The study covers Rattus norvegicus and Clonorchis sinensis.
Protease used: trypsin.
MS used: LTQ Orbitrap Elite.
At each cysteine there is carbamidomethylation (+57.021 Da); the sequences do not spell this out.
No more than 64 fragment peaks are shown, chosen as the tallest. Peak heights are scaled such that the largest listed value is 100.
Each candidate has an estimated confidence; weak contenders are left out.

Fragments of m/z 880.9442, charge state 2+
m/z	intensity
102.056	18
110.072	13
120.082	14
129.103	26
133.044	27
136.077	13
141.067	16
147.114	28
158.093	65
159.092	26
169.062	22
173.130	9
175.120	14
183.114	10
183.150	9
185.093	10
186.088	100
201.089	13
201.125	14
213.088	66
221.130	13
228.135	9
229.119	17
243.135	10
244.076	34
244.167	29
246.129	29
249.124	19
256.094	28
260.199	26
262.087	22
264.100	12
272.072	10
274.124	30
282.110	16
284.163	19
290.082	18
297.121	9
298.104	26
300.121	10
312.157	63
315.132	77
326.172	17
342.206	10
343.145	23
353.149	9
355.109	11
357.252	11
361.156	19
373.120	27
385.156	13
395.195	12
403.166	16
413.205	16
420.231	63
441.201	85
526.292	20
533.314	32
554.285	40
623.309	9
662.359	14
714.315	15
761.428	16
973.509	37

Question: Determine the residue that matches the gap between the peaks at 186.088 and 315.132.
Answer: That is a gap of 129.044, so it matches glutamate (E) (residue mass 129.043).

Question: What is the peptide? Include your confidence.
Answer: NAECTVIPDVELCLK 0.99

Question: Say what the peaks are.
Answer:
* 147.114 = y1
* 260.199 = y2
* 420.231 = y3
* 533.314 = y4
* 662.359 = y5
* 761.428 = y6
* 973.509 = y8
* 186.088 = b2
* 315.132 = b3
* 129.103 = y1-H2O
* 169.062 = b2-NH3
* 297.121 = b3-H2O
* 298.104 = b3-NH3
* 158.093 = a2
* 312.157 = internal-PDV
* 326.172 = internal-IPD
* 342.206 = internal-VEL
* 343.145 = internal-CTV-H2O
* 361.156 = internal-CTV
* 385.156 = internal-ELC-H2O
* 403.166 = internal-ELC
* 441.201 = internal-PDVE
* 554.285 = internal-PDVEL
* 714.315 = internal-PDVELC
* 102.056 = Imm-E
* 133.044 = Imm-C(cam)

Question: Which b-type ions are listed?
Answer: b2 and b3.

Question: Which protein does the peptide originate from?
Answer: ES1 protein homolog mitochondrial (CLF_111550, G7YV21, Clonorchis sinensis), residues 293 to 307; number of other genes with the same peptide: 1.

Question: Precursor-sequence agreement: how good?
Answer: Calculation gives m/z 880.9315, hence an error of +14.4 ppm.

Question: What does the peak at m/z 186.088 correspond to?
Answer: m/z 186.088 is labelled b2, which refers to the first 2 residues (NA), charge 1+.